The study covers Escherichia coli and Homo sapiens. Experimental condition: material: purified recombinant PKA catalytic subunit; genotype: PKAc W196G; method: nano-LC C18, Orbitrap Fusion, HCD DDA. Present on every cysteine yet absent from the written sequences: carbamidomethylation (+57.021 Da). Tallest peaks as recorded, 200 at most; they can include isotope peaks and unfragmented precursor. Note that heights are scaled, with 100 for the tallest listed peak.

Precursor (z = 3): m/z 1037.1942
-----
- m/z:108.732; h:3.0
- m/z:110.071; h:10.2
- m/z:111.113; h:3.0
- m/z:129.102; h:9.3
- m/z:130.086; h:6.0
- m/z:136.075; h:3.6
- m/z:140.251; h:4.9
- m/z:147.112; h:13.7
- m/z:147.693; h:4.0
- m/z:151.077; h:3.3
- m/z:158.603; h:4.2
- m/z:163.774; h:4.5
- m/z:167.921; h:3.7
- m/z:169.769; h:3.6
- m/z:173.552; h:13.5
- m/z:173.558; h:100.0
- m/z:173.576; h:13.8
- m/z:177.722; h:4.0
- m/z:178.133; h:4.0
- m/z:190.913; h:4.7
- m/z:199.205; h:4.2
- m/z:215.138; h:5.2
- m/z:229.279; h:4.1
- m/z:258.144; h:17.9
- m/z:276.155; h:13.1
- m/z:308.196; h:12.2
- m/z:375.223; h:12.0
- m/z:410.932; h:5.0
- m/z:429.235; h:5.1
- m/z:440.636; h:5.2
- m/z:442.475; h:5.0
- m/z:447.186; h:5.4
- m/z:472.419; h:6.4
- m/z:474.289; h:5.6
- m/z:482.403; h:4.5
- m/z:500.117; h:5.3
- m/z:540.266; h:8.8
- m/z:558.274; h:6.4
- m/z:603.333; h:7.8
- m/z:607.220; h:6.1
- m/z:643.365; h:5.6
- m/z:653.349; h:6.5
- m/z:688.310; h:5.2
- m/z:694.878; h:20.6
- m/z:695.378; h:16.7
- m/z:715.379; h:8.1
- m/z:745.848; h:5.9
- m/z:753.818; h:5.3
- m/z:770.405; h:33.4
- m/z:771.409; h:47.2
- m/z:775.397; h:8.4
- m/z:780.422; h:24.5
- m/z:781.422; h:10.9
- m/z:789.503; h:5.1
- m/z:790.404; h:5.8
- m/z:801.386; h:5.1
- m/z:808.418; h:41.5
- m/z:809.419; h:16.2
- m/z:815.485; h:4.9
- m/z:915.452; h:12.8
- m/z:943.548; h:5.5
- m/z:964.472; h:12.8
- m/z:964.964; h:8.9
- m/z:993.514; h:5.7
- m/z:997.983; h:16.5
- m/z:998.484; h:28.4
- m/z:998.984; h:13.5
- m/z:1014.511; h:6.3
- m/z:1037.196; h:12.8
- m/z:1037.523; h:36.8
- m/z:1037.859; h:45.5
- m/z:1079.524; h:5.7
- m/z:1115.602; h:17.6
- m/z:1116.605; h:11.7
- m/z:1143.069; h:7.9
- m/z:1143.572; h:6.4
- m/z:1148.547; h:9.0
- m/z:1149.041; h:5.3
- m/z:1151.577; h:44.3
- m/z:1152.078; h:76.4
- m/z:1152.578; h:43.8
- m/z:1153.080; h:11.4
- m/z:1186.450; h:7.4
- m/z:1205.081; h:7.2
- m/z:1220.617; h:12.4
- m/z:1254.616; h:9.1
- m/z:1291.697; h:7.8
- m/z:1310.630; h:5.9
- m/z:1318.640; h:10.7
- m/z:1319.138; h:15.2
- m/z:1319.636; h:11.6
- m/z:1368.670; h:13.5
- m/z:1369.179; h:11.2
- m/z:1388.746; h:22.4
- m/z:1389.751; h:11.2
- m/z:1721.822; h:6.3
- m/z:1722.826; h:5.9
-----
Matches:
1) LTVDELHPPIPGYECPPNHQLVEVVEK	99%
Chemical formula: C140H217N35O43S
Calculated monoisotopic mass: 3108.5590 Da
Mass error: +0.6 ppm
Explained intensity: 62%
Neutral mass: 3108.561 Da
Assignments:
mz,ion
1152.078,y20++ isotope
1037.859,precursor+++ 2nd isotope
1151.577,y20++
1152.578,y20++ 2nd isotope
808.418,b7
1037.523,precursor+++ isotope
998.484,y17++ isotope
780.422,a7
1388.746,y12
694.878,y12++
258.144,y2-H2O
1115.602,b10
695.378,y12++ isotope
997.983,y17++
809.419,b7 isotope
1319.138,b23++ isotope
147.112,y1
998.984,y17++ 2nd isotope
276.155,y2
1037.196,precursor+++
308.196,PPI internal
375.223,y3
1116.605,b10 isotope
1319.636,b23++ 2nd isotope
1153.080,y20++ 3rd isotope
1389.751,y12 isotope
781.422,a7 isotope
1318.640,b23++
110.071,imm(H)
129.102,y1-H2O
540.266,b5-H2O
1143.069,y20-NH3++
1291.697,y11
603.333,y5
653.349,b6-H2O
558.274,b5
1143.572,y20-NH3++ isotope
1721.822,b15
607.220,PGYEC internal
130.086,y1-NH3
1722.826,b15 isotope
790.404,b7-H2O
474.289,y4
943.548,y8
447.186,PGYE internal
215.138,b2
429.235,b4
815.485,y7
136.075,imm(Y)